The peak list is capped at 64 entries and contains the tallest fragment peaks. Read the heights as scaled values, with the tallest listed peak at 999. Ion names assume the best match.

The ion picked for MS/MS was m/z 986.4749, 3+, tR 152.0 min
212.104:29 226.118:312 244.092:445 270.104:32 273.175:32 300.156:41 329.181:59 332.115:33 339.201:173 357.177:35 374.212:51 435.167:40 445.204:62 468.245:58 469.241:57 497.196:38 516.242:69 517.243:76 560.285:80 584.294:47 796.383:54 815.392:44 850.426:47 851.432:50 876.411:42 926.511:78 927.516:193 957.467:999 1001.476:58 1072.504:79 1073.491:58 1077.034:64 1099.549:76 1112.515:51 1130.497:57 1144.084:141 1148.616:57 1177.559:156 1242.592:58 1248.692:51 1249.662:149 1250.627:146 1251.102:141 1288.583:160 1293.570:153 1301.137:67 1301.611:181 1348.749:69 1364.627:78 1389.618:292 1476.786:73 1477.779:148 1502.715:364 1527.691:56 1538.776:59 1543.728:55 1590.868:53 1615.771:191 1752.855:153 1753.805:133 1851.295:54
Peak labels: 374.212 = y3; 560.285 = y4; 957.467 = y7; 1072.504 = y8; 1288.583 = y10; 1389.618 = y11; 1502.715 = y12; 1615.771 = y13; 1752.855 = y14; 1301.137 = y22²⁺; 244.092 = b3; 357.177 = b4; 329.181 = a4; 212.104 = internal PN
Candidate sequences: {"DAGLTFSDGDILHILTSEDPNWWQAR": 0.90}
Chemical formula: C132H193N35O43; Intensity explained: 43%; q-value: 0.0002; Neutral mass: 2956.403 Da

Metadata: Sample: Mytilus edulis. Recorded for this sample: material: digestive gland mitochondria; extract: phosphoprotein enrichment; treatment: normoxic control. The peptides come from proteins digested with trypsin. MS/MS acquired on Q Exactive.